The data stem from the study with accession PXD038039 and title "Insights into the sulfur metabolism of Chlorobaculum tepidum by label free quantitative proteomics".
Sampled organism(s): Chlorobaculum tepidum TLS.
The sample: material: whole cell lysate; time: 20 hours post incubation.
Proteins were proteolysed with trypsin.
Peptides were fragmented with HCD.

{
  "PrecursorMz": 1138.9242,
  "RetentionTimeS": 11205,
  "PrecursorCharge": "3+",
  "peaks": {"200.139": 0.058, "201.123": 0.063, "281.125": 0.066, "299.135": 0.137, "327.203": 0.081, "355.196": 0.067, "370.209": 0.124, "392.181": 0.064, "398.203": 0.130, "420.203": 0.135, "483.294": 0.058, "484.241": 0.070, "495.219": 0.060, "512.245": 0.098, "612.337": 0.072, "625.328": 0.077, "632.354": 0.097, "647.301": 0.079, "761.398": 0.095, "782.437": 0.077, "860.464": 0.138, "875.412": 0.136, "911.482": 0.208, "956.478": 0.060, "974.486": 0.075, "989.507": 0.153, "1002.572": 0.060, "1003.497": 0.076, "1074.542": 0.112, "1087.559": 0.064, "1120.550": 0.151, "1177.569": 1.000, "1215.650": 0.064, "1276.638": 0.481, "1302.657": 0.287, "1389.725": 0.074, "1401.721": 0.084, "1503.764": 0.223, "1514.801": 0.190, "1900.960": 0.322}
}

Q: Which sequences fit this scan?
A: DAIKPSGLEYLDVLPSNVNLVGMEVELVNMR (high, 99%)

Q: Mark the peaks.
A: int PSN-H2O = 281.13, int PSN = 299.14, int VNL = 327.20, int PSGL = 355.20, int KPSG = 370.21, int YLD = 392.18, int PSNV = 398.20, y3 = 420.20, int PSGLE = 484.24, int PSNVN = 512.25, b6 = 612.34, int PSNVNL = 625.33, y5 = 632.35, int PSGLEY = 647.30, y6 = 761.40, b8 = 782.44, y7 = 860.46, b9 = 911.48, y8 = 989.51, b10 = 1074.54, y9 = 1120.55, y10 = 1177.57, y11 = 1276.64, b12 = 1302.66, y12 = 1389.73, b13 = 1401.72, y13 = 1503.76, b14 = 1514.80, y17 = 1900.96